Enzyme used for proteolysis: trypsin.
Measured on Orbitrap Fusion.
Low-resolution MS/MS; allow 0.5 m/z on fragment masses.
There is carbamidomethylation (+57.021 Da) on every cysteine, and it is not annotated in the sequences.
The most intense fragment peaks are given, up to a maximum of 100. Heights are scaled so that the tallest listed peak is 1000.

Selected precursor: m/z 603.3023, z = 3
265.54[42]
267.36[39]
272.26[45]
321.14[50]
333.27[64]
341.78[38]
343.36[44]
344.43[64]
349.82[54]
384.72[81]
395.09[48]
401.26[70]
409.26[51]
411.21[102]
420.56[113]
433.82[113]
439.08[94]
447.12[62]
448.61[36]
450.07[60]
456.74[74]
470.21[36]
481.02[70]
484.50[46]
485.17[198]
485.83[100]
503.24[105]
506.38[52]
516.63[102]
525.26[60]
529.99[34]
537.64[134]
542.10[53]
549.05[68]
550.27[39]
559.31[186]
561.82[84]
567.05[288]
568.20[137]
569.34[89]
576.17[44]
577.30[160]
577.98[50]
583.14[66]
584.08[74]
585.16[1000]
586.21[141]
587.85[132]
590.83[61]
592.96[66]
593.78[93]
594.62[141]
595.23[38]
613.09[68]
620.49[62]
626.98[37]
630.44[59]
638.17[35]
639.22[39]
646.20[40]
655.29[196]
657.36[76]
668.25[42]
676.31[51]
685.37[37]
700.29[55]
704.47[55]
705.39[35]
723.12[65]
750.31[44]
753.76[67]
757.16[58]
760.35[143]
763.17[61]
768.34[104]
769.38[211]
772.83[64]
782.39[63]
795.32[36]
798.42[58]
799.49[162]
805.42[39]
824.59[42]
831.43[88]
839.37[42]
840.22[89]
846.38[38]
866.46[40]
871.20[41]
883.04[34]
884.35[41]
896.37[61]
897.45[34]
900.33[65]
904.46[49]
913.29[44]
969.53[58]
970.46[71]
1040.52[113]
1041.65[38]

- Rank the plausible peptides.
  DGVEEVLGLGALSEYEK
Confidence: 0.98

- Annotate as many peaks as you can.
  769.38 -> y14^2+; 485.17 -> b10^2+; 655.29 -> y5; 799.49 -> b8; 577.30 -> b12^2+; 568.20 -> y4; 1040.52 -> b11; 768.34 -> y6; 439.08 -> y3; 831.43 -> b16^2+; 384.72 -> y6^2+; 896.37 -> y8; 969.53 -> b10; 750.31 -> y6-H2O; 839.37 -> y7; 1041.65 -> b11 M+1; 897.45 -> y8 M+1